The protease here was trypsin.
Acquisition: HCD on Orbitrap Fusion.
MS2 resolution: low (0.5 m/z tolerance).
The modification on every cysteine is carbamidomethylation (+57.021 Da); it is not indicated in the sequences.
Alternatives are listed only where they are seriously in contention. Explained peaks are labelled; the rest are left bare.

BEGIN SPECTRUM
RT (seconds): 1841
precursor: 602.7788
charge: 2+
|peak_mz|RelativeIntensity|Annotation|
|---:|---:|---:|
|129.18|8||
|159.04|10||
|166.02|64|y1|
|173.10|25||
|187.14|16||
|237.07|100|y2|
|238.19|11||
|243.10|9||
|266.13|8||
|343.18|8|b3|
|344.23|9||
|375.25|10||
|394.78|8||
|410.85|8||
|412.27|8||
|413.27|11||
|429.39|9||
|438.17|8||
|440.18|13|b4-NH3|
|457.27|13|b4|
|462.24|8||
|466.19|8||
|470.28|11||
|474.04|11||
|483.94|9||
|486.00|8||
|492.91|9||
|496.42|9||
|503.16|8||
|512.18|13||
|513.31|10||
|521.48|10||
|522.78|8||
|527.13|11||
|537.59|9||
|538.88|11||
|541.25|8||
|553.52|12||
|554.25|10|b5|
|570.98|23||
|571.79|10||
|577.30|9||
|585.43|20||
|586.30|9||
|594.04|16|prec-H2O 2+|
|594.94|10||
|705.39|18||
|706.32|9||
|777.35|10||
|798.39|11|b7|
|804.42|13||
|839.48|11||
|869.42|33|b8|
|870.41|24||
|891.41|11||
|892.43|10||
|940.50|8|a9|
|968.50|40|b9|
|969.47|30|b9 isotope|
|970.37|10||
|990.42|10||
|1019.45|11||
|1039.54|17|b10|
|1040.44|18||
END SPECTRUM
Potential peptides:
  KDVNPDEAVAM[Oxidation] (0.99)
Mods: oxidation on M11; Formula: C49H81N13O20S; Theoretical neutral mass: 1203.5442 Da; Cleavages seen: 7 of 10; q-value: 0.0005; Peptide ends: one end was not made by the enzyme; Residues whose order the peaks leave open: K1-V3, D6-E7